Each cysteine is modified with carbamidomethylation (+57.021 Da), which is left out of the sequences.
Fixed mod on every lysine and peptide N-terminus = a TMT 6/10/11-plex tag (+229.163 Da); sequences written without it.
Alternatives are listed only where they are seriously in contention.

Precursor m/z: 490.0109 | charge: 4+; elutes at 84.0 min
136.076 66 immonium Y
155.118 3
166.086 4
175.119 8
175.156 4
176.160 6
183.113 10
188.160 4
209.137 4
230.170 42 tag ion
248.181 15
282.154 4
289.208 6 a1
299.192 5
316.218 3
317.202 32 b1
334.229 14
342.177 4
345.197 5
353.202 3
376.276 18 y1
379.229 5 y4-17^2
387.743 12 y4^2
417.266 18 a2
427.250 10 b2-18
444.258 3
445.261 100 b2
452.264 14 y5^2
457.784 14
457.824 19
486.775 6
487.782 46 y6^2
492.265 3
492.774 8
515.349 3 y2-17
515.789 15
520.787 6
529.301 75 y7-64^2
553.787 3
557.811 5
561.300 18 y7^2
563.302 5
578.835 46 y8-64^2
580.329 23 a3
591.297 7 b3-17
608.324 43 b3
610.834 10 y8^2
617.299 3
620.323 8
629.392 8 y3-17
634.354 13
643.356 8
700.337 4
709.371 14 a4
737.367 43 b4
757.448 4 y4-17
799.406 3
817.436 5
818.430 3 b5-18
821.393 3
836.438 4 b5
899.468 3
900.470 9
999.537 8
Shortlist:
- SQYEVM[Oxidation]AEQNRK (confidence 99%)
Molecular formula: C77[13C]8H139N21[15N]2O27S | Calculated mass: 1956.0141 Da | Mass error: +0.2 ppm | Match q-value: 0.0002 | Source protein: Keratin, type I cytoskeletal 19 (KRT19, P08727) | Species: Homo sapiens | Measured neutral mass: 1956.014 Da | Order taken from the database: Q9-R11

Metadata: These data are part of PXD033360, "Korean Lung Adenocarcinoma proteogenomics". Sample from Homo sapiens. Experimental condition: material: lung tissue; clinical group: never-smoker lung adenocarcinoma without EGFR or ALK alteration; extract: tryptic peptides, high-pH reversed-phase fraction, global proteome; fraction: 4. Proteins were cut into peptides with trypsin. Spectra were acquired by HCD fragmentation; the instrument was Q Exactive.